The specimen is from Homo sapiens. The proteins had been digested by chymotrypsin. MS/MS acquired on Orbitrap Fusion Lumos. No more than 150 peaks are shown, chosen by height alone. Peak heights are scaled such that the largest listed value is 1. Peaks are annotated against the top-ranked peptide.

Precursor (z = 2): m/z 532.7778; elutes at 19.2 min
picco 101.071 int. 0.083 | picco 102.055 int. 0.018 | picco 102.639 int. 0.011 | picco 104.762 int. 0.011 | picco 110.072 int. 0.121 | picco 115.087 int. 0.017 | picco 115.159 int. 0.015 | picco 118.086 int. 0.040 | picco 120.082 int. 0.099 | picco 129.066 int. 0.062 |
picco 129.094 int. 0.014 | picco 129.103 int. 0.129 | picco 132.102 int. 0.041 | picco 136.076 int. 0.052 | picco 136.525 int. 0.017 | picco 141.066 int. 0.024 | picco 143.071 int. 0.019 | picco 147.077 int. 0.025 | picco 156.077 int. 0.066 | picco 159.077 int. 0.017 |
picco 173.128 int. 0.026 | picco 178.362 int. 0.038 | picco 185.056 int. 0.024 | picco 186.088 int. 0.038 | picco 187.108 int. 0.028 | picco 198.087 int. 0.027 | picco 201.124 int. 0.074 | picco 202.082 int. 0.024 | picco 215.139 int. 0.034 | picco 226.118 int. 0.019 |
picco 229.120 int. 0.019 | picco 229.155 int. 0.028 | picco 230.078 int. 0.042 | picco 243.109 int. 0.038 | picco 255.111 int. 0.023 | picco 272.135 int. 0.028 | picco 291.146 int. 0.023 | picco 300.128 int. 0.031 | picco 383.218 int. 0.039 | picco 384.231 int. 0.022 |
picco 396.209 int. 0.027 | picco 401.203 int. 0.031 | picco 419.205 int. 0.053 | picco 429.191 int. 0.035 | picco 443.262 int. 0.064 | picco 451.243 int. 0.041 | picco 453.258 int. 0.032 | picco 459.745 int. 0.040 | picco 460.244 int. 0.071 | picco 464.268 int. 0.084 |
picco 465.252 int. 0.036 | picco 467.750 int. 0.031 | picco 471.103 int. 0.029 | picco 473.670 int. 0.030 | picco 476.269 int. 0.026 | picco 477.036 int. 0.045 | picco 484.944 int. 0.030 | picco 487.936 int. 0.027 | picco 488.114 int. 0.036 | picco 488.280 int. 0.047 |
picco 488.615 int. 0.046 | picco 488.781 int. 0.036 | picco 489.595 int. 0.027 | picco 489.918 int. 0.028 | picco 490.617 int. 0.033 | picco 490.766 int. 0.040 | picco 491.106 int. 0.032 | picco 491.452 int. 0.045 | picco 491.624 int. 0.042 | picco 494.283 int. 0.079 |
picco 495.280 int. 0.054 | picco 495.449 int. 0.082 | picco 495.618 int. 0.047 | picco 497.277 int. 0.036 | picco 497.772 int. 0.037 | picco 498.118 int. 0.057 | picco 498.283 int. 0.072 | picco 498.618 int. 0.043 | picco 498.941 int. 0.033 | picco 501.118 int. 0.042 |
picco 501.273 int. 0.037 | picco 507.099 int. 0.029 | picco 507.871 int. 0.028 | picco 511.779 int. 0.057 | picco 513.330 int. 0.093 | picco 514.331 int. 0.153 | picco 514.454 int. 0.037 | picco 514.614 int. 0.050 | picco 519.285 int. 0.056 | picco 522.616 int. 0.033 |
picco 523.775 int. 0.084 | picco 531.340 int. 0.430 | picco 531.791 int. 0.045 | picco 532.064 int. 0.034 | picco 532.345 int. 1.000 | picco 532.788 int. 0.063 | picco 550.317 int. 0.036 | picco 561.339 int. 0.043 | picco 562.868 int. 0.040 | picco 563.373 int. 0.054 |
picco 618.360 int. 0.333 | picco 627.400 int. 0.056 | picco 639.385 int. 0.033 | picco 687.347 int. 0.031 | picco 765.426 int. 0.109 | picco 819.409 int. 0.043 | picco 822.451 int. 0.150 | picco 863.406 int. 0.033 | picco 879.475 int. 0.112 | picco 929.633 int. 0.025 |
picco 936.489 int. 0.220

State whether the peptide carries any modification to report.
No, none to report.

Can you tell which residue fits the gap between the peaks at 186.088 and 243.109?
A difference of 57.021 is observed; it matches glycine (G), residue mass 57.021.

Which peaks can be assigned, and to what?
101.07 (a_2) | 118.09 (y_1) | 120.08 (immonium F) | 129.07 (b_2) | 186.09 (b_3) | 243.11 (b_4) | 272.14 (a_5) | 300.13 (b_5) | 383.22 (y_7^2) | 429.19 (b_6-H2O) | 459.75 (y_10-H2O^2) | 460.24 (y_10-NH3^2) | 523.78 (prec-H2O^2) | 561.34 (y_5) | 618.36 (y_6) | 765.43 (y_7) | 822.45 (y_8) | 879.48 (y_9) | 936.49 (y_10)

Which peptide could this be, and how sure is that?
  GAGGGFGSRSLV	99%

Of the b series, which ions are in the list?
b2, b3, b4 and b5.

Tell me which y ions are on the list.
y1, y5, y6, y7, y8, y9 and y10.